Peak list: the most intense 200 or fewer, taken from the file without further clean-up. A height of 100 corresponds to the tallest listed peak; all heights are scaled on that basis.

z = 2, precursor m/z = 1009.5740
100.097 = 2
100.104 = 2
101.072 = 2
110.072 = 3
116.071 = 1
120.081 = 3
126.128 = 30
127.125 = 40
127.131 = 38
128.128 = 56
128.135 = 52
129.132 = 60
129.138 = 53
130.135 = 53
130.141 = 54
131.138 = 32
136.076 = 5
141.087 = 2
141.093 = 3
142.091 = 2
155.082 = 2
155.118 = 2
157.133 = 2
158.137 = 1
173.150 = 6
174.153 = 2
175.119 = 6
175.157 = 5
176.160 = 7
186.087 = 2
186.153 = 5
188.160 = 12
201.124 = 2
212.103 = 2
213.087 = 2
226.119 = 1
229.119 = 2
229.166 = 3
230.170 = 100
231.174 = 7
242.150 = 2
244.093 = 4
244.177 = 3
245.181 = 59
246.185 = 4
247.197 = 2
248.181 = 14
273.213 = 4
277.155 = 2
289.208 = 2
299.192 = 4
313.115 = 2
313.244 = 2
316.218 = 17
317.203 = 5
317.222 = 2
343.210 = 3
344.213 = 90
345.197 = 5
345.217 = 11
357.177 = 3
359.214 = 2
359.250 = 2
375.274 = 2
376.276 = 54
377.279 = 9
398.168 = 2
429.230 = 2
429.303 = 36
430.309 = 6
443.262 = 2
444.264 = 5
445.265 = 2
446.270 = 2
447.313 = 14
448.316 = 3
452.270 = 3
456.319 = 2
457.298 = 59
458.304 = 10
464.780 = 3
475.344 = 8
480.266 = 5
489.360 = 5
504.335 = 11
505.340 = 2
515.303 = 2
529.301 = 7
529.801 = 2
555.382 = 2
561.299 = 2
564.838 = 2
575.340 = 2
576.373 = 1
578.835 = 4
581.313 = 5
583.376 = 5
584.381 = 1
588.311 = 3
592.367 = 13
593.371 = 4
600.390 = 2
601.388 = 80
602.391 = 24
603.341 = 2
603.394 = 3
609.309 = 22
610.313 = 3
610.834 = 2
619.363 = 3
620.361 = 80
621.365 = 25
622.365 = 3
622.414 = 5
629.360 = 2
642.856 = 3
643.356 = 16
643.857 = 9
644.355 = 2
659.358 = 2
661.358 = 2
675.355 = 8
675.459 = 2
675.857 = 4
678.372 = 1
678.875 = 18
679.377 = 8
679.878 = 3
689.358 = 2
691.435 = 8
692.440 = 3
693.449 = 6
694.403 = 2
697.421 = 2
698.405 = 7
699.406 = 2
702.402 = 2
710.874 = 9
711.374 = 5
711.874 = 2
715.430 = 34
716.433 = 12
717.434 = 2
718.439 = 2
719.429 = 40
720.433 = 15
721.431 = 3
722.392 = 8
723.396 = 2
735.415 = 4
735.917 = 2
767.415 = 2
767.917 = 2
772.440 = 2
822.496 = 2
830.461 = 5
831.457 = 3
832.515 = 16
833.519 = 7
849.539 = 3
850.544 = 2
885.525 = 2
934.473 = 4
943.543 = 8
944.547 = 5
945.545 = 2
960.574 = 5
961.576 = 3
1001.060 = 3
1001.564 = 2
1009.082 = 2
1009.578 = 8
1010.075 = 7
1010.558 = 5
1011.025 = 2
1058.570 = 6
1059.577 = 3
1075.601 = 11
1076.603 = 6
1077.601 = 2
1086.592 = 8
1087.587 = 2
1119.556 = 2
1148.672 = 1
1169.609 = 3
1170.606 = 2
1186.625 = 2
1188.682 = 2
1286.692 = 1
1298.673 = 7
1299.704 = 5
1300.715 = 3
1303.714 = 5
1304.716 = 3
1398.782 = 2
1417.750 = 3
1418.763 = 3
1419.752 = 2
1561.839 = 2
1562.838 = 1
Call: [+229.1629]-NIYVLQDLDNPGAK[+229.1629], 99%
Formula: C85[13C]8H150N20[15N]2O27 | Explained intensity: 74% | Bond coverage: 13 of 13 | Protein: X-ray repair cross-complementing protein 6 (Xrcc6, P23475) | Residues: 99-112 | Neutral mass: 2017.133 Da
Explained peaks: 101.07: imm Q | 126.13: tag reporter | 127.13: tag reporter | 127.13: tag reporter | 128.13: tag reporter | 128.14: tag reporter | 129.13: tag reporter | 129.14: tag reporter | 130.14: tag reporter | 130.14: tag reporter | 131.14: tag reporter | 136.08: imm Y | 155.08: internal PG | 201.12: internal DL-CO | 212.10: internal NP | 226.12: internal PGA | 229.12: internal DL | 230.17: cleaved tag | 231.17: cleaved tag iso1 | 242.15: internal LQ | 244.09: internal QD | 277.16: internal IY | 316.22: a1 | 317.22: a1 iso1 | 344.21: b1 | 345.22: b1 iso1 | 357.18: internal LQD | 359.25: y1-NH3 | 376.28: y1 | 377.28: y1 iso1 | 429.30: a2 | 430.31: a2 iso1 | 447.31: y2 | 448.32: y2 iso1 | 457.30: b2 | 458.30: b2 iso1 | 504.34: y3 | 505.34: y3 iso1 | 583.38: y4-H2O | 584.38: y4-H2O iso1 | 592.37: a3 | 593.37: a3 iso1 | 601.39: y4 | 602.39: y4 iso1 | 603.39: y4 iso2 | 620.36: b3 | 621.37: b3 iso1 | 622.37: b3 iso2 | 691.44: a4 | 692.44: a4 iso1 | 698.41: y5-NH3 | 699.41: y5-NH3 iso1 | 702.40: b4-NH3 | 715.43: y5 | 716.43: y5 iso1 | 717.43: y5 iso2 | 719.43: b4 | 720.43: b4 iso1 | 721.43: b4 iso2 | 830.46: y6 | 831.46: y6 iso1 | 832.52: b5 | 833.52: b5 iso1 | 943.54: y7 | 944.55: y7 iso1 | 945.55: y7 iso2 | 960.57: b6 | 961.58: b6 iso1 | 1001.06: precursor-NH3(2+) | 1001.56: precursor-NH3(2+) iso1 | 1058.57: y8 | 1059.58: y8 iso1 | 1075.60: b7 | 1076.60: b7 iso1 | 1077.60: b7 iso2 | 1169.61: y9-NH3 | 1170.61: y9-NH3 iso1 | 1186.63: y9 | 1188.68: b8 | 1286.69: b9-NH3 | 1299.70: y10 | 1300.72: y10 iso1 | 1303.71: b9 | 1304.72: b9 iso1 | 1398.78: y11 | 1417.75: b10 | 1418.76: b10 iso1 | 1561.84: y12 | 1562.84: y12 iso1

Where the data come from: Organism: Mus musculus. Sample details: strain: C57BL/6 background; material: tibialis anterior muscle; health: mixed: healthy and Duchenne muscular dystrophy models; time: 16 weeks of age; multiplexed genotypes: wild type, mdx, mdx52 (3 mice each); fraction: IEF fraction 33. Proteins were proteolysed with trypsin. Fragmentation was carried out by HCD, with Q Exactive as the instrument.